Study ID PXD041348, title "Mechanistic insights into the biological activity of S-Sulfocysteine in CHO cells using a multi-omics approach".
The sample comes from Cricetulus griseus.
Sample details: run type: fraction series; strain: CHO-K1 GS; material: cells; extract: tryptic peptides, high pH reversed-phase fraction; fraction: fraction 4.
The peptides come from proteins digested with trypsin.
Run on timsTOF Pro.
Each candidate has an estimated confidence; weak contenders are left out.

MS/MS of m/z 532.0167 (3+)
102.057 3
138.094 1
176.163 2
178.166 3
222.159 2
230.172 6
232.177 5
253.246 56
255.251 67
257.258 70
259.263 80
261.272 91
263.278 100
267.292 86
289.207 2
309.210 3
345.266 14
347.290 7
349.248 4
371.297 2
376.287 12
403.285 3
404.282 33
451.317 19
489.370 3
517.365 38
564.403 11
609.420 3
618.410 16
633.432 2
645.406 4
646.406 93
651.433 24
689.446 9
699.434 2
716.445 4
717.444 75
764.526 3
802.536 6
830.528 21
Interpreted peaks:
- a1+, 376.29
- b1+, 404.28
- y1+, 451.32
- a2+, 489.37
- b2+, 517.37
- y2+, 564.40
- a3+, 618.41
- b3+, 646.41
- y3+, 651.43
- a4+, 689.45
- b4-H2O+, 699.43
- b4+, 717.44
- y4+, 764.53
- a5+, 802.54
- b5+, 830.53
Peptide candidates:
1. [TMTpro]-VLEALLSLK[TMTpro] - 99%
Matched intensity: 37%
Bonds covered: 8 of 8
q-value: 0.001
Measured neutral mass: 1593.028 Da
Residues whose order the peaks leave open: none